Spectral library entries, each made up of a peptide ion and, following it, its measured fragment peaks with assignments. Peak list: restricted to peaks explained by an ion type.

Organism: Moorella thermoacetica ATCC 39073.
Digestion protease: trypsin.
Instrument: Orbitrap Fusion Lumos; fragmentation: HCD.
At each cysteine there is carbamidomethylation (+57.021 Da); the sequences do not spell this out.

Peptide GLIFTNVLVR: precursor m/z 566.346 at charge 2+
120.08   17 imm(F), 143.12   23 a2, 171.11   11 b2, 175.12   21 y1, 274.19   7 y2, 284.20   16 b3, 362.21   9 internal-IFT, 486.34   7 y4,
600.38   19 y5, 701.43   58 y6, 830.49   8 y7-H2O, 848.50   100 y7, 961.59   22 y8
Confidence: almost certain, 99%

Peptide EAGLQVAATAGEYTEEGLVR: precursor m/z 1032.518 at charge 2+
171.11   5 internal-GL, 175.12   16 y1, 183.08   8 b2-H2O, 242.15   10 internal-LQ, 258.11   15 b3, 299.17   10 internal-GLQ, 343.20   6 a4, 353.18   14 b4-H2O,
370.21   10 internal-AGLQ, 371.20   8 b4, 444.30   14 y4, 481.25   12 b5-H2O, 499.26   11 b5, 573.34   13 y5, 580.31   10 b6-H2O, 598.33   7 b6,
803.43   8 y7, 966.48   25 y8, 1095.51   7 y9, 1152.56   46 y10, 1223.59   46 y11, 1324.64   62 y12, 1395.68   60 y13, 1448.71   10 y14-H2O,
1466.71   100 y14, 1565.78   46 y15, 1693.84   11 y16
Confidence: almost certain, 99%